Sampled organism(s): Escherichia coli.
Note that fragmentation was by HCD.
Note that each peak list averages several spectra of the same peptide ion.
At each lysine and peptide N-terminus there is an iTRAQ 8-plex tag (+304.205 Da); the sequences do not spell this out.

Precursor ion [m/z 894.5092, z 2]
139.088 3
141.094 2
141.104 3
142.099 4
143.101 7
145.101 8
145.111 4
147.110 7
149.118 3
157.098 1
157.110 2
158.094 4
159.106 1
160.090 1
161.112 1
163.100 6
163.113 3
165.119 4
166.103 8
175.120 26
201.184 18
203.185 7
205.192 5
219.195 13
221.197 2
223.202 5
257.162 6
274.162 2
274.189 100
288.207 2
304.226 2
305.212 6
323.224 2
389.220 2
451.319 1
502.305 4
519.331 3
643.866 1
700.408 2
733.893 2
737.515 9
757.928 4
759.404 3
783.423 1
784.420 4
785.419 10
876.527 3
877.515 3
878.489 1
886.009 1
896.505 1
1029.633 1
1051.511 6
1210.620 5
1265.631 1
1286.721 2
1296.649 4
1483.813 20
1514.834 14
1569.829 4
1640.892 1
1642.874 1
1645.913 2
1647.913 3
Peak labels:
157.110	y1-H2O
158.094	y1-NH3
175.120	y1
257.162	y2-NH3
274.189	y2
305.212	cleaved tag
389.220	y3
502.305	y4
643.866	b5++
700.408	b6++
737.515	b1
757.928	b7++
759.404	y6
886.009	parent-NH3++
1029.633	b3
1051.511	y8
1286.721	b5
1514.834	b7
Suggested sequence: KYEQEIDVR
Match probability: 0.99
Mods: only the fixed ones
Chemical formula: C65[13C]14H130N20[15N]2O24
Calculated mass: 1787.0039 Da
Explained intensity: 50%
Bonds covered: 6 of 8
Protein: Transcription termination/antitermination protein NusA (nusA, P0AFF6)
Location: 38-46
Order not fixed by the main ion series: Y2-E3, Q4-E5